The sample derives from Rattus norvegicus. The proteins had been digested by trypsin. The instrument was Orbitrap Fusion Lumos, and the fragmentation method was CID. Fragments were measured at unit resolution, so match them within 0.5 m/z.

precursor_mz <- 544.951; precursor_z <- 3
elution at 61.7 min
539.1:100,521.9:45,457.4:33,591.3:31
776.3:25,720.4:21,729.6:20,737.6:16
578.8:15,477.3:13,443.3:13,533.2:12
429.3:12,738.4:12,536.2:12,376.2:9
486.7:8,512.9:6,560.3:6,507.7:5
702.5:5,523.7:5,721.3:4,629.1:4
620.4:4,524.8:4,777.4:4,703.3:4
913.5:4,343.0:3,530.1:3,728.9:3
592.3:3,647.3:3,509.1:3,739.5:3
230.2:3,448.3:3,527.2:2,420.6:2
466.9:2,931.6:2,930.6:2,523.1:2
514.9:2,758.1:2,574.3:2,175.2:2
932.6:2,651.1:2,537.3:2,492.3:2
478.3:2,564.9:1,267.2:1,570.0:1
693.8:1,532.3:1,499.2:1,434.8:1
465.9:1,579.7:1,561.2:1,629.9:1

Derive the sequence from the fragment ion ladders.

The precursor sits at m/z 544.951 with charge 3+, so the neutral mass is 1631.831 Da.

Start at 19.018 (water plus a proton) and follow the y series from the C-terminus:
y1 376.2: +357.2 = K(+229.16)
y2 477.3: +101.1 = T
y3 591.3: +114.0 = N
y4 720.4: +129.1 = E
From the last y ion to the intact peptide (MH+): 912.4 = a stretch that the mass alone does not identify

Reading from the N-terminal end, the b series starts at a proton (1.007):
b(n) 560.3: +559.3 = a stretch that the mass alone does not identify
b(n) 647.3: +87.0 = S
b(n) 776.3: +129.0 = E
b(n) 913.5: +137.2 = H

Sequence with mass gaps: [gap 559.3]SEHENTK[TMT6plex].

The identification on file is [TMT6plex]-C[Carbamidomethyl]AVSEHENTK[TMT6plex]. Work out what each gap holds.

[TMT6plex]-C[Carbamidomethyl]AV accounts for the 559.3 gap (calc. 559.299).
The peptide's calculated mass is 1631.834 Da.

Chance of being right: 0.99
Fragment ions:
  376.2 y1
  477.3 y2
  591.3 y3
  720.4 y4
  429.3 y5++
  560.3 b3
  647.3 b4
  776.3 b5
  913.5 b6
  457.4 b6++
  521.9 b7++
  578.8 b8++
  702.5 y4-H2O
  443.3 b2-H2O
  539.1 parent-H2O+++
  478.3 y2 13C
  561.2 b3 13C
  592.3 y3 13C
  721.3 y4 13C
  777.4 b5 13C